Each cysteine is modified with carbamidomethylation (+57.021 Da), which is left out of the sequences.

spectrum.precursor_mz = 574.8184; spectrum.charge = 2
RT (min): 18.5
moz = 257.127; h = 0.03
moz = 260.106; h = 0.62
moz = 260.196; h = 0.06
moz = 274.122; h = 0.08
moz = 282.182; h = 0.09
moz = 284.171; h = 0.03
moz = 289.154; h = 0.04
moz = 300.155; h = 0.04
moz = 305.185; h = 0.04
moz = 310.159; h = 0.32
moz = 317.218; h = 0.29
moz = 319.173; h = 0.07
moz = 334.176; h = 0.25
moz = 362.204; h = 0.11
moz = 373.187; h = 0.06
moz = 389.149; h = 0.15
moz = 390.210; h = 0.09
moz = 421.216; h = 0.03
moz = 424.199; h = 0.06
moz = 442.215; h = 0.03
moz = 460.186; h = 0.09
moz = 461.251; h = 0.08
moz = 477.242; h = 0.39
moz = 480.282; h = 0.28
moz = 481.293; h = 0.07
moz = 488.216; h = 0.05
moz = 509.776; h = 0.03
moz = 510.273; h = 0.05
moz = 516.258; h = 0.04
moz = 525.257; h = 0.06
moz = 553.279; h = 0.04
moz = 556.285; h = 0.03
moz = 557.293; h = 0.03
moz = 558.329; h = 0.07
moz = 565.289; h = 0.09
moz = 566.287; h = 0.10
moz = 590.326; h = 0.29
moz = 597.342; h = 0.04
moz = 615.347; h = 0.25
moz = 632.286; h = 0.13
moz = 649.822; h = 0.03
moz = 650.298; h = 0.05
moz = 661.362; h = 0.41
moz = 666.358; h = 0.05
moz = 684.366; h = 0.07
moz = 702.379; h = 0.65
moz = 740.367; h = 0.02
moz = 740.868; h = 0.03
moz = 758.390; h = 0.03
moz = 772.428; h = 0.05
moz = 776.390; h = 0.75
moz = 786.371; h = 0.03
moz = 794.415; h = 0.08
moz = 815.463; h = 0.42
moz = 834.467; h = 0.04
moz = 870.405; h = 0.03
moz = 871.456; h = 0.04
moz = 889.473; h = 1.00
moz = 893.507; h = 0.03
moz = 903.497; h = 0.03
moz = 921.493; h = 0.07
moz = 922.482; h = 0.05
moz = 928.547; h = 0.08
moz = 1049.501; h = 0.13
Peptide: GYLLSGPVGTGK
Match probability: 80%
Not ruled out: GYIISGPVGTGK [15%]
Mass alone cannot separate the I and L versions.
Precursor neutral mass: 1147.622 Da
Annotated peaks for the first candidate:
702.38  y_8
815.46  y_9
334.18  b_3
615.35  y_7
362.20  y_4
928.55  y_10
558.33  y_6
684.37  y_8-H2O
597.34  y_7-H2O
305.19  y_3
Further peaks fit a co-eluting peptide: VCLDALSASGR [z=2] - b_2 260.11, y_3 319.17, y_4 390.21, y_5 477.24, b_4 488.22, y_6 590.33, y_7 661.36, y_8 776.39, y_9 889.47, y_10 1049.50

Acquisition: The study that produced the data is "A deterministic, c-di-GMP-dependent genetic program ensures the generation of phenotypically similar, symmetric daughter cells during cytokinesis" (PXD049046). The sample under study is from Myxococcus xanthus. The sample: material: cells; treatment: biotin 100 µM and cephalexin 35 µg/ml; time: 4 h; medium: 1% CTT liquid medium; extract: streptavidin enrichment of biotinylated proteins, on-bead tryptic digest. Proteins were cut into peptides with trypsin. The peptide ions were fragmented by HCD; the mass spectrometer was Orbitrap Exploris 480.